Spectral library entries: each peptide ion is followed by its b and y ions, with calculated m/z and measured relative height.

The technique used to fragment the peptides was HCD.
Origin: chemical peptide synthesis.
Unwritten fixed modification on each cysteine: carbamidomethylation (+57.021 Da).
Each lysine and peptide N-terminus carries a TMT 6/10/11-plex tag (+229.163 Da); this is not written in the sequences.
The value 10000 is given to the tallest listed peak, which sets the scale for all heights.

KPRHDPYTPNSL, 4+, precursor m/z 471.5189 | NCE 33
<pre>
> 364.8941	10000 (b5^3+)
> 485.2820	8999 (b8^3+)
> 546.8375	6299 (b5^2+)
> 451.5995	4600 (b7^3+)
> 555.6473	4600 (b10^3+)
> 727.4194	3501 (b8^2+)
> 676.8956	2500 (b7^2+)
> 132.1019	2400 (y1)
> 219.1339	2300 (y2)
> 517.6330	1100 (b9^3+)
> 397.2451	800 (b6^3+)
> 832.9673	600 (b10^2+)
> 430.2296	400 (y4)
> 584.6580	400 (b11^3+)
> 595.3640	400 (b6^2+)
> 110.0706	300 (H immonium)
> 294.2177	300 (b1^2+)
> 489.3241	300 (b4^2+)
> 420.7946	200 (b3^2+)
</pre>

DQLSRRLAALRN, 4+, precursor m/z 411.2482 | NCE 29
<pre>
> 433.2652	10000 (y11^3+)
> 345.1971	7998 (b1)
> 473.2557	4399 (b2)
> 329.1962	1899 (b6^3+)
> 402.2459	1600 (y3)
> 451.9437	1300 (b10^3+)
> 414.2490	900 (b9^3+)
> 544.3202	900 (y5)
> 289.1619	500 (y2)
> 390.5699	500 (b8^3+)
> 657.4042	500 (y6)
> 133.0608	400 (y1)
> 493.2906	300 (b6^2+)
> 586.3398	300 (b3)
> 352.8843	200 (y9^3+)
> 366.8909	200 (b7^3+)
> 415.2401	200 (b5^2+)
> 201.6266	100 (y3^2+)
</pre>

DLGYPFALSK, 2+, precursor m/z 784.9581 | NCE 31
<pre>
> 891.5501	10000 (y6)
> 678.3660	8198 (b4)
> 515.3027	3000 (b3)
> 345.1971	2800 (b1)
> 463.3078	2500 (y2)
> 458.2812	2000 (b2)
> 1111.6349	2000 (y8)
> 576.3918	1400 (y3)
> 376.2757	1300 (y1)
> 647.4290	1300 (y4)
> 993.5243	1300 (b7)
> 1224.7190	1200 (y9)
> 1106.6084	1100 (b8)
> 922.4872	1000 (b6)
> 1054.6134	900 (y7)
> 794.4974	600 (y5)
> 1193.6404	600 (b9)
> 775.4188	500 (b5)
> 446.2787	300 (y6^2+)
</pre>

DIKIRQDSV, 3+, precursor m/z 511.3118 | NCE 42
<pre>
> 408.2732	10000 (b3^2+)
> 464.8152	5000 (b4^2+)
> 345.1971	4500 (b1)
> 594.3691	2000 (y8^2+)
> 542.8658	1801 (b5^2+)
> 205.1183	1400 (y2)
> 118.0863	1300 (y1)
> 458.2812	1300 (b2)
> 604.3049	1100 (y5)
> 537.8271	600 (y7^2+)
> 664.4086	600 (b7^2+)
> 717.3890	600 (y6)
</pre>

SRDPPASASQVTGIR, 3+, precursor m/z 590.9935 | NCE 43
<pre>
> 294.6688	10000 (b3^2+)
> 175.1190	8423 (y1)
> 237.1553	7544 (b2^2+)
> 588.3303	5088 (b3)
> 446.2722	3508 (y4)
> 1183.6429	2983 (y12)
> 545.3406	2808 (y5)
> 317.2022	2456 (b1)
> 918.5003	2456 (y9)
> 470.7561	2280 (b7^2+)
> 760.4312	2280 (y7)
> 473.3033	2106 (b2)
> 989.5374	2106 (y10)
> 1086.5902	1930 (y11)
> 345.2245	1754 (y3)
> 506.2747	1578 (b8^2+)
> 549.7907	1578 (b9^2+)
> 831.4683	1578 (y8)
> 391.7216	1404 (b5^2+)
> 613.8200	1404 (b10^2+)
> 673.3992	1404 (y6)
> 343.1952	1053 (b4^2+)
> 427.2401	1053 (b6^2+)
> 1098.5741	702 (b9)
> 288.2030	526 (y2)
> 940.5049	526 (b7)
> 853.4730	351 (b6)
> 1226.6327	351 (b10)
> 543.7988	175 (y11^2+)
> 685.3831	175 (b4)
> 1011.5421	175 (b8)
</pre>

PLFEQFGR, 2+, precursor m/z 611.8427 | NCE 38
<pre>
> 716.4180	10000 (b4)
> 587.3754	8701 (b3)
> 844.4766	7998 (b5)
> 440.3070	7700 (b2)
> 175.1190	7402 (y1)
> 507.2674	7300 (y4)
> 783.3784	4199 (y6)
> 896.4625	2900 (y7)
> 636.3100	2200 (y5)
> 379.2088	2000 (y3)
> 232.1404	1899 (y2)
> 991.5450	1700 (b6)
> 327.2230	500 (b1)
</pre>